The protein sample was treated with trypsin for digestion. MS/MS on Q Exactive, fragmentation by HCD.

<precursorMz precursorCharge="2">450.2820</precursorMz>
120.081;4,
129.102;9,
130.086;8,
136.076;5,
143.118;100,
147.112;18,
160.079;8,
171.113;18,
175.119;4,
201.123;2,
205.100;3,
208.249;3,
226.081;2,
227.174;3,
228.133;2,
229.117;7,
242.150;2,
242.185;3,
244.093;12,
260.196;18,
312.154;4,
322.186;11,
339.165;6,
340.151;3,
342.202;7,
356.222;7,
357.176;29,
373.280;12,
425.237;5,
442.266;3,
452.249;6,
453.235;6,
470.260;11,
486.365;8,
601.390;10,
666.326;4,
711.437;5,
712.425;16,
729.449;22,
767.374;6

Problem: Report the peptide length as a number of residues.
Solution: 8 amino acid residues.

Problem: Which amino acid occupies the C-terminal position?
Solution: Lysine, written K.

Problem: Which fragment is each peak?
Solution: 129.102 (y1-H2O); 130.086 (y1-NH3); 143.118 (a2); 147.112 (y1); 171.113 (b2); 201.123 (DI-CO internal); 227.174 (II internal); 228.133 (VQ internal); 229.117 (DI internal); 242.185 (y2-H2O); 244.093 (QD internal); 260.196 (y2); 342.202 (DII internal); 356.222 (y6-H2O++); 357.176 (QDI internal); 373.280 (y3); 470.260 (QDII internal); 486.365 (y4); 601.390 (y5); 711.437 (y6-H2O); 712.425 (y6-NH3); 729.449 (y6)

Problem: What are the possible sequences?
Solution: AVQDIILK (secure)

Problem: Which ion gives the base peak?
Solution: m/z 143.118, ion a2, the first 2 residues (AV), charge 1+, minus CO.

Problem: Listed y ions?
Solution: y1, y2, y3, y4, y5 and y6.

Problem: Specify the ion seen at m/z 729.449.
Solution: At m/z 729.449: y6, corresponding to the last 6 residues (QDIILK), charge 1+.